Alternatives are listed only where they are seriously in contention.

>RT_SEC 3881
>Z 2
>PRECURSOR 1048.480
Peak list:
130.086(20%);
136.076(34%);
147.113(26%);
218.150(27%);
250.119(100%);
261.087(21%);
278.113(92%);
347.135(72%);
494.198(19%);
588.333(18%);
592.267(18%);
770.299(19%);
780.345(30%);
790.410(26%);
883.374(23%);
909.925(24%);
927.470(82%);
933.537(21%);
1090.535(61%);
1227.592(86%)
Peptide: NYSFEEVHYHMAEQLAK
Confidence in the match: 99%
Alternative assignments: none
PTMs: none; Monoisotopic mass: 2094.9469 Da; Bond coverage: 10 of 16; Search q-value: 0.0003; Residues whose order the peaks leave open: N1-Y2, S3-E6, M11-A12, E13-Q14
Explained peaks: 250.12: a2, 278.11: b2, 1227.59: y10, 927.47: y8, 347.14: b3-H2O, 1090.54: y9, 136.08: imm(Y), 218.15: y2, 790.41: y7, 147.11: y1, 909.93: y15^2+, 883.37: b14^2+, 261.09: b2-NH3, 130.09: y1-NH3, 770.30: b6, 494.20: b4-H2O, 588.33: y5

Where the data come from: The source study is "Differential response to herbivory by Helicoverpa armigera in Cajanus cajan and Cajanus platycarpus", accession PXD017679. Source organism: Cajanus cajan. Sample conditions: material: leaf. Digestion protease: trypsin. Measured on Q Exactive HF.